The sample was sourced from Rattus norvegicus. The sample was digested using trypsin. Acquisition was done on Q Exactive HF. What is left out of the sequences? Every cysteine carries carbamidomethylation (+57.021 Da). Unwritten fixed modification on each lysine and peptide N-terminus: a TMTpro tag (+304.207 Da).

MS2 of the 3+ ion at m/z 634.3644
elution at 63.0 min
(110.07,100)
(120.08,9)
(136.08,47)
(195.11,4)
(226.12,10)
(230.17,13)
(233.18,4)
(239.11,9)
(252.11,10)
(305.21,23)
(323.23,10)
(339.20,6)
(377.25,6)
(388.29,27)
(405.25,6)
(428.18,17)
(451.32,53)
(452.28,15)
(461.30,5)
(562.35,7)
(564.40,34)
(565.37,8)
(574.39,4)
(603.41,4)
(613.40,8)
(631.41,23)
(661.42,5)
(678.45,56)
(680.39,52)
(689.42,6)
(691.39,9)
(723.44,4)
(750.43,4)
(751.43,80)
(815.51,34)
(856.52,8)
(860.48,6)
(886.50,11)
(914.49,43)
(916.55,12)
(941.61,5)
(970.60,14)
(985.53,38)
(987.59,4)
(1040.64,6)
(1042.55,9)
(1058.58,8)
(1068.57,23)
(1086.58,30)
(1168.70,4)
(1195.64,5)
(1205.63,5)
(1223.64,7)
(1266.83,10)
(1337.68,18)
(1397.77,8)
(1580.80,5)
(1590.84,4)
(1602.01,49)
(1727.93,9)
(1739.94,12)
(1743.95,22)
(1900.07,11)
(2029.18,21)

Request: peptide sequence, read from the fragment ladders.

The neutral mass calculated from the precursor m/z 634.3644 and charge 3+ is 1900.071 Da.

Start at 19.018 (water plus a proton) and follow the y series from the C-terminus:
y1 451.32: +432.30 = K(+304.21)
y2 564.40: +113.08 = L/I
y3 678.45: +114.05 = N
y4 815.51: +137.06 = H
y5 916.55: +101.04 = T
y6 987.59: +71.04 = A
Difference between MH+ and the last y ion: 913.49 = a gap of unknown composition

b ladder, read from the N-terminal end, beginning with a proton (1.007):
b1 452.28: +451.27 = F with the terminal +304.21
b2 565.37: +113.09 = L/I
b3 680.39: +115.02 = D
b4 751.43: +71.04 = A
b5 914.49: +163.06 = Y
b6 985.53: +71.04 = A
b7 1086.58: +101.05 = T
b8 1223.64: +137.06 = H
b9 1337.68: +114.04 = N
Last b -> MH+ - H2O (whole peptide): 545.39 = possibly K(+304.21) + L/I (order not shown)

The matched peptide reads FLDAYATHNIK and has a calculated mass of 1900.070 Da. Caveat: nothing in these steps tells L from I.

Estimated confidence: very strong
Fragment assignments: {"y1 +K": 451.32, "y2 +I": 564.40, "y3 +N": 678.45, "y4 +H": 815.51, "y5 +T": 916.55, "y6 +A": 987.59, "b1 +F": 452.28, "b2 +L": 565.37, "b3 +D": 680.39, "b4 +A": 751.43, "b5 +Y": 914.49, "b6 +A": 985.53, "b7 +T": 1086.58, "b8 +H": 1223.64, "b9 +N": 1337.68, "y3-NH3": 661.42, "b7-H2O": 1068.57, "b8-H2O": 1205.63, "a4": 723.44, "a5": 886.50, "a7": 1058.58, "a8": 1195.64, "int. TH": 239.11, "int. HN": 252.11, "immonium H": 110.07, "immonium F": 120.08, "immonium Y": 136.08, "tag ion": 305.21}